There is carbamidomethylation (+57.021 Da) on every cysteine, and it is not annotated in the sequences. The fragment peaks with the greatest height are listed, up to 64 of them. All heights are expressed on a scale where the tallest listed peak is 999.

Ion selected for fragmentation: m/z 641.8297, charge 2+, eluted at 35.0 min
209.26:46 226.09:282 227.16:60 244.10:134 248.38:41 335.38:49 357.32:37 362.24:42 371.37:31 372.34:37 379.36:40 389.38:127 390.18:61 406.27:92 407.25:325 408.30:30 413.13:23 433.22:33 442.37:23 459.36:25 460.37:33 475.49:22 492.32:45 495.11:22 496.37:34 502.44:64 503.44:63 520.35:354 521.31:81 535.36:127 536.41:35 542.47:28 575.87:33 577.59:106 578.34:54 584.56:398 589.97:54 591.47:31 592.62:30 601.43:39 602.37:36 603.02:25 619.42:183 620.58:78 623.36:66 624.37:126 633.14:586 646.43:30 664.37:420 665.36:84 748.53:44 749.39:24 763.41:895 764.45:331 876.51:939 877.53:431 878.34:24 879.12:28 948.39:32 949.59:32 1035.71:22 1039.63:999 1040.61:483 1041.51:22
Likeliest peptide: DKYIVEEASTK
Reliability: high
PTMs: none | Elemental formula: C56H91N13O21 | Matched intensity: 80% | Source protein: Phosphoenolpyruvate carboxykinase (ATP) (pckA, A0A7V9Z4I8) | Protein positions: 60-70 | Organism: Thermaerobacillus caldiproteolyticus | Measured neutral mass: 1281.645 Da | Stretches of unproven order: S9-K11
Fragment matches:
b2-H2O	226.09
b2	244.10
y3	335.38
b3-H2O or y4-NH3	389.38
y4	406.27
b3	407.25
b3 isotope	408.30
a4	492.32
b4-H2O	502.44
b4	520.35
b4 isotope	521.31
y5	535.36
y5 isotope	536.41
y10++	584.56
b5-H2O	601.43
b5	619.42
b5 isotope	620.58
parent-H2O++	633.14
y6-H2O	646.43
y6	664.37
y6 isotope	665.36
b6	748.53
b6 isotope	749.39
y7	763.41
y7 isotope	764.45
y8	876.51
y9	1039.63
y9 isotope	1040.61

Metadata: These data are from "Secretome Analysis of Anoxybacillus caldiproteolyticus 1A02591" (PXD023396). Species: Thermaerobacillus caldiproteolyticus. Secreted proteases of a thermophilic deep-sea hydrothermal vent bacterium were surveyed to understand its role in organic nitrogen degradation. The strain was grown in casein medium and the culture supernatant proteome was analysed in a single run. Sample conditions: strain: 1A02591; material: culture supernatant (secretome); medium: casein medium (0.3% casein, 0.2% yeast extract, artificial seawater, pH 7.5); time: 12 h growth at 55°C; extract: TCA/acetone precipitated proteins, trypsin digest; genome: JAEILW000000000. Proteolysis: trypsin. For these measurements the instrument was LTQ Orbitrap Elite and fragmentation was done by CID. Fragment m/z values are accurate only to about 0.5.